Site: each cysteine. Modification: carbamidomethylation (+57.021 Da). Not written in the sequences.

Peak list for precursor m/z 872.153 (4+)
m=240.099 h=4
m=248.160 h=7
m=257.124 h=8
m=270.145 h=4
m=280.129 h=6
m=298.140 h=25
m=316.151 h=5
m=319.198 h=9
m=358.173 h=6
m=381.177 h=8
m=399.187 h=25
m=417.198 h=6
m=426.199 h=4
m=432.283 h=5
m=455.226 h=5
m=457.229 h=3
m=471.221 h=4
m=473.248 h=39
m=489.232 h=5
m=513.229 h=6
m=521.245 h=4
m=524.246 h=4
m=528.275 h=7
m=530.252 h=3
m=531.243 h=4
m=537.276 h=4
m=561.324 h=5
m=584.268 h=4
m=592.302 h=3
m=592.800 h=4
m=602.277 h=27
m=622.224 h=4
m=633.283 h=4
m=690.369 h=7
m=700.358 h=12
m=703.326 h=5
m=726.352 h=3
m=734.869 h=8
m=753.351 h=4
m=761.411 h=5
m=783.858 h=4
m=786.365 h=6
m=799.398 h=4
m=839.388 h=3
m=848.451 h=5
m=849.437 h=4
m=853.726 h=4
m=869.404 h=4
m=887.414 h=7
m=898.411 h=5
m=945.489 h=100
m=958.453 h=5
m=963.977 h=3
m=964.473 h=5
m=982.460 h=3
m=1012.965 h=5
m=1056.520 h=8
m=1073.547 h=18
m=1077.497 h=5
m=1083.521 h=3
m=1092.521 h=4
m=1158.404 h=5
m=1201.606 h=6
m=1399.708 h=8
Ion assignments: 248.160 y2+ +TK; 319.198 y3+ +A; 432.283 y4+ +L; 561.324 y5+ +E; 690.369 y6+ +E; 761.411 y7+ +A; 945.489 y9+ +PS; 473.248 y9++; 1073.547 y10+ +Q; 537.276 y10++; 1201.606 y11+ +Q; 1399.708 y13+ +PT; 700.358 y13++; 783.858 y14++ +S(ph); 898.411 y16++ +TQ; 1012.965 y18++ +TQ; 316.151 b3+ +(ac)-ATT; 417.198 b4+ +T; 531.243 b5+ +N; 602.277 b6+ +A; 703.326 b7+ +T; 1077.497 b11+; 1056.520 y10-NH3+; 528.275 y10-H2O++; 592.302 y11-H2O++; 592.800 y11-NH3++; 734.869 y14-H3PO4++; 963.977 y18-H3PO4++; 298.140 b3-H2O+; 399.187 b4-H2O+; 513.229 b5-H2O+; 584.268 b6-H2O+; 786.365 b8-H2O+; 887.414 b9-H2O+; 958.453 b10-H2O+; 257.124 QQ internal; 358.173 TQQ internal; 455.226 PTQQ internal; 964.473 y18-H3PO4++ M+1
Likeliest peptide: (ac)-ATTTNATTTATQQQTQTQS(ph)PTQQPSAEELATK
Certainty: very strong, 99%
Monoisotopic mass: 3484.5843 Da; Explained intensity: 80%; From protein: F16P17.2 protein (At1g62870, Q9LQ19); Species: Arabidopsis thaliana

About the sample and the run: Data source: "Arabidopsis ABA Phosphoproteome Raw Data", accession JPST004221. The analysed material came from Arabidopsis thaliana. The sample: strain: Col-0; genotype: wild type; material: root; treatment: abscisic acid (ABA); dose: 50 µM; time: 0 min; extract: phosphopeptide enrichment (HAMMOC). Protein cleavage by trypsin. Peptides were fragmented with HCD and the spectra were recorded on Q Exactive.